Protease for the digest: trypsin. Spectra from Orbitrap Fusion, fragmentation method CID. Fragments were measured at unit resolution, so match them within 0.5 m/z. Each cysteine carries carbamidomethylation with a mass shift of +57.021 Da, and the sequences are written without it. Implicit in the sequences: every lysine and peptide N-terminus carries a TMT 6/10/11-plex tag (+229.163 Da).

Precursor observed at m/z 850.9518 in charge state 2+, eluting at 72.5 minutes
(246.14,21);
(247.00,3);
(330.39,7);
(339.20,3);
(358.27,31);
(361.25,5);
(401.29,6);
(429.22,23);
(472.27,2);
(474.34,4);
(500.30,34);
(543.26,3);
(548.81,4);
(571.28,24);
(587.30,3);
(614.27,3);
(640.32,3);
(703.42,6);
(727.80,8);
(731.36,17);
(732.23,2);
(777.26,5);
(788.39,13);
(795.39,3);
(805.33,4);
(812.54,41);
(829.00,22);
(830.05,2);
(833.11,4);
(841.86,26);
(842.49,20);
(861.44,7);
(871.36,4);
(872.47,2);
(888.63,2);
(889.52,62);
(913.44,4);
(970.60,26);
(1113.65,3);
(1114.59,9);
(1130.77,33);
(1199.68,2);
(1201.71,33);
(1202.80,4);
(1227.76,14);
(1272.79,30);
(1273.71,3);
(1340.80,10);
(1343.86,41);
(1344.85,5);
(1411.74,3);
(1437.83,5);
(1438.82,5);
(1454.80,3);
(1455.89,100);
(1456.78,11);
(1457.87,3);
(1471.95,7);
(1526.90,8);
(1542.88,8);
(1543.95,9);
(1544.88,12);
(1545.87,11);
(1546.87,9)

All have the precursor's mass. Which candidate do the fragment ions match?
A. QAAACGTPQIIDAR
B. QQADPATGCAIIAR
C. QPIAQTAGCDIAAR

The peptide is QAAACGTPQIIDAR (A). Compare the matched b and y ions: 23 for A, 9 for B and 6 for C.

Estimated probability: 99%
Peak annotations:
1455.89 → b12
889.52 → b7
1343.86 → y13
812.54 → y7
500.30 → b3
1130.77 → y10
1201.71 → y11
358.27 → b1
1272.79 → y12
841.86 → precursor-H2O++
970.60 → y9
571.28 → b4
429.22 → b2
246.14 → y2
731.36 → b5
1227.76 → b10
788.39 → b6
1456.78 → b12 iso1
1340.80 → b11
1114.59 → b9
1526.90 → b13
330.39 → a1
861.44 → a7
703.42 → a5
401.29 → a2
1437.83 → b12-H2O
1344.85 → y13 iso1
361.25 → y3
913.44 → y8
1202.80 → y11 iso1
871.36 → b7-H2O
474.34 → y4
1273.71 → y12 iso1
795.39 → y7-NH3
587.30 → y5
1113.65 → y10-NH3
472.27 → a3
732.23 → b5 iso1
1199.68 → a10